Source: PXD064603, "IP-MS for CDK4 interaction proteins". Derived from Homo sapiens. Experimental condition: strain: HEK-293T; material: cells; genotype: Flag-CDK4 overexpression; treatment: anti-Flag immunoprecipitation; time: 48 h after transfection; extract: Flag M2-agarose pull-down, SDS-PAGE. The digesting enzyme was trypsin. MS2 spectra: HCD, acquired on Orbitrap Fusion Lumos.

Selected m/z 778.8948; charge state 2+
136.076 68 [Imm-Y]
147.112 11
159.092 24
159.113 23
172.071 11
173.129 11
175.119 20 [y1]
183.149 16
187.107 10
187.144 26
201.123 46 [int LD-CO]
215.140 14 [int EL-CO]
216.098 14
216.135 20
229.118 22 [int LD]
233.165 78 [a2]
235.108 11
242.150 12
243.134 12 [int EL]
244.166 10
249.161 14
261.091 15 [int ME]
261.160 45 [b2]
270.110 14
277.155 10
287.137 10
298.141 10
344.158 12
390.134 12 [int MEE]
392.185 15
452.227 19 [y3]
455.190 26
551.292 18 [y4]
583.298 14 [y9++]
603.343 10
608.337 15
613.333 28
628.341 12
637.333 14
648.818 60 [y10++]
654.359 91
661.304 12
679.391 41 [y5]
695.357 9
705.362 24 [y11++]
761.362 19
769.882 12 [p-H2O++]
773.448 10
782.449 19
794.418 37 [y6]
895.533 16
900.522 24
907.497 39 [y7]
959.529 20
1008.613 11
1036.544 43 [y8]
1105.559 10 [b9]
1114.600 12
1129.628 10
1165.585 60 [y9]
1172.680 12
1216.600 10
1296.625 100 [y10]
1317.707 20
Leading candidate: FIMEELDKVYNR (high)
Elemental formula: C70H109N17O21S
Theoretical neutral mass: 1555.7705 Da
Intensity explained: 54%
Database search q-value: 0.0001